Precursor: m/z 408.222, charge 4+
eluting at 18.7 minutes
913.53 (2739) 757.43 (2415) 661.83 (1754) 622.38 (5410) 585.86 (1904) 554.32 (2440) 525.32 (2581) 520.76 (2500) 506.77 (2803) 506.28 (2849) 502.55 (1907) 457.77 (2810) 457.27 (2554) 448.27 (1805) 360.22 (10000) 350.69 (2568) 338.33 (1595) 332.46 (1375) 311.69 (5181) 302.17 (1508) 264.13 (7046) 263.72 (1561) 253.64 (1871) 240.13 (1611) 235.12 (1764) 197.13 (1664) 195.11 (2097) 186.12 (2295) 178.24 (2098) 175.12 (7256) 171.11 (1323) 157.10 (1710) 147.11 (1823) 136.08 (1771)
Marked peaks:
360.22 y6++
175.12 y1+
622.38 y5+
311.69 y5++
457.77 y8++ isotope
913.53 y8+
525.32 y4+
457.27 y8++
554.32 y10++
186.12 int GK
195.11 int PP
171.11 b2+
Proposed sequence: IGGKS(ph)PPPPPPPPRR (very high)
Elemental formula: C71H117N22O20P
Intensity explained: 49%
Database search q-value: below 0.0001
Order not fixed by the main ion series: I1-G2, G3-S5, P12-R14

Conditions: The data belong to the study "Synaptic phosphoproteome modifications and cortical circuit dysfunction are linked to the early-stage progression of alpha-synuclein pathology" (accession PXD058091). Organism(s): Mus musculus. Conditions of this sample: strain: C57; material: sensorimotor cortex homogenate; treatment: alpha-synuclein preformed fibrils; time: 3 months post-injection; extract: phosphopeptide enrichment (PolyMAC). The peptides come from proteins digested with trypsin. MS instrument: Orbitrap Fusion Lumos | fragmentation: HCD.